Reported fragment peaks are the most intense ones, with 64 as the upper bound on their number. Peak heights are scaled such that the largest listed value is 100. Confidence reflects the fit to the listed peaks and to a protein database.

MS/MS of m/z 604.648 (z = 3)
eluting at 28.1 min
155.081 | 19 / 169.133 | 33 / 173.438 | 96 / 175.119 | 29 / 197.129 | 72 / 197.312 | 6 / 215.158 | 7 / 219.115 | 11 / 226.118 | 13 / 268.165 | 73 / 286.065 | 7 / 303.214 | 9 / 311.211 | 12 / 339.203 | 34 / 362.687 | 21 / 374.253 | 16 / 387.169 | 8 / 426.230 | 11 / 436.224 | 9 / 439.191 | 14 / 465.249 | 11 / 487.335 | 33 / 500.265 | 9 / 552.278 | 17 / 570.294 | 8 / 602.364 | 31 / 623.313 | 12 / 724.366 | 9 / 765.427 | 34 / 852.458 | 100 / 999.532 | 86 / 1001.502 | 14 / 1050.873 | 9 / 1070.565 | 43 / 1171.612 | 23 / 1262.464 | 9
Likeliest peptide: (+26.02)-LGAASGSATAFSYDLAKR (prob. 90%)
Modifications: an acetaldehyde adduct on the N-terminus; Matched intensity: 73%; Cleavages seen: 15 of 17; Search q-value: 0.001; Order not shown by the fragments: L1-G2, G6-S7
Fragment ions:
ion	m/z
y1	175.119
y2	303.214
y3	374.253
y4	487.335
y5	602.364
y6	765.427
y7	852.458
y8	999.532
y8++	500.265
y9	1070.565
y10	1171.612
b2	197.129
b3	268.165
b4	339.203
b5	426.230
b7	570.294
b6-H2O	465.249
b7-H2O	552.278
b8-H2O	623.313
b9-H2O	724.366
a2	169.133

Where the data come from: The sample under study is from Clostridioides difficile 630. RNA-binding proteins of Clostridium difficile strain 630 were captured from cell lysate with biotinylated bait RNAs on streptavidin beads and identified by mass spectrometry. Sample conditions: strain: 630; material: cell lysate; extract: RNA-bait pull-down eluate (streptavidin beads). Proteins were digested with trypsin. These are HCD spectra acquired on Orbitrap Fusion.